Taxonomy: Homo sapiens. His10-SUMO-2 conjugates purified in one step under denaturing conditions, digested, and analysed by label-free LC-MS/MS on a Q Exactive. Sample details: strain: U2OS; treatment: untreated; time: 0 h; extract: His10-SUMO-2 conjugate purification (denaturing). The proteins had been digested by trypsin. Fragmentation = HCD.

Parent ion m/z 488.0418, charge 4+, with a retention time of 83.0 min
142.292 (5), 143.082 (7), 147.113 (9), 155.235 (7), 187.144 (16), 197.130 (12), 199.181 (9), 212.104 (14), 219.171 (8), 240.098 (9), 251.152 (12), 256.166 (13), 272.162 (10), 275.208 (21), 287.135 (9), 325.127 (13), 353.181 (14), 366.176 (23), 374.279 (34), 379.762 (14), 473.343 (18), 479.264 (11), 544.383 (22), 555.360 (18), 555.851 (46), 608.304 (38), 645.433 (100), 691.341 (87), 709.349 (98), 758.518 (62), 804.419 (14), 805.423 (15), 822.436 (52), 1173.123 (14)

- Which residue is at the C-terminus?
  Lysine (K)

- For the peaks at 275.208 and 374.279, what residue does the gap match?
  Observed difference: 99.071. Matching residue: valine (V). Residue mass: 99.068.

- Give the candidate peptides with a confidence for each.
  1) IDHLETIQQLLTAVVKK	99%

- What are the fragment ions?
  {"y1": 147.113, "y2": 275.208, "y3": 374.279, "y4": 473.343, "y5": 544.383, "y6": 645.433, "y7": 758.518, "y7++": 379.762, "b3": 366.176, "b4": 479.264, "b5": 608.304, "b6": 709.349, "b7": 822.436, "y10-H2O++": 555.360, "y10-NH3++": 555.851, "b6-H2O": 691.341, "b7-H2O": 804.419, "HL internal": 251.152, "TAV internal": 272.162}